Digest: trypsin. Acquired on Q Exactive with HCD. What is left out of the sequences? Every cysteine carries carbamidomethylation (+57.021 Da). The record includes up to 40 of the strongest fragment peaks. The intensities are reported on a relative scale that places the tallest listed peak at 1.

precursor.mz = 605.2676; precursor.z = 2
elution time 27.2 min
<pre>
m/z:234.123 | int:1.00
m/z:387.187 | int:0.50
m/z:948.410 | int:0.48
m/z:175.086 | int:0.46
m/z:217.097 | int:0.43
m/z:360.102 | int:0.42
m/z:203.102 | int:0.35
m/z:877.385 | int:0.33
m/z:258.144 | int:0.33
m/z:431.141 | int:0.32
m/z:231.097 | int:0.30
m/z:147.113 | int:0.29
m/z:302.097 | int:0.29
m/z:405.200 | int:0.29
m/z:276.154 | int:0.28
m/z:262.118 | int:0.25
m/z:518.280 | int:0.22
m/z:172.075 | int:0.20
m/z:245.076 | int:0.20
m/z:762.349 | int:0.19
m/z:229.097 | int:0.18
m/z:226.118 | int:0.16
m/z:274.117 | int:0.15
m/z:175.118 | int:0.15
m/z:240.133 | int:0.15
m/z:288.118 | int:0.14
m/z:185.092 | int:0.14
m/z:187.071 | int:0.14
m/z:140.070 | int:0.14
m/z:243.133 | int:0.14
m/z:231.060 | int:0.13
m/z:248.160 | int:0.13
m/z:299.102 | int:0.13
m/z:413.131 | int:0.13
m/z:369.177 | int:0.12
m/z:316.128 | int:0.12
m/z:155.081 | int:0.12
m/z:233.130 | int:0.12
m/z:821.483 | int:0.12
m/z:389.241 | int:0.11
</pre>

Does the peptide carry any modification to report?
No modifications to list.

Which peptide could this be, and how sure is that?
NFADDEIEEK
Reliability: confident
Lower-ranked matches: n/a

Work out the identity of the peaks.
147.113 y1; 187.071 internal AD; 231.060 internal DD; 234.123 a2; 243.133 internal EI; 245.076 internal DE; 258.144 y2-H2O; 262.118 b2; 276.154 y2; 302.097 internal ADD; 316.128 b3-NH3; 360.102 internal DDE; 387.187 y3-H2O; 405.200 y3; 431.141 internal ADDE; 518.280 y4; 762.349 y6; 877.385 y7; 948.410 y8

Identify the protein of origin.
26S proteasome regulatory subunit 7 homolog (MMYC01_202595, A0A175WBA2), residues 15 to 24.

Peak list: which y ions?
y1, y2, y3, y4, y6, y7 and y8.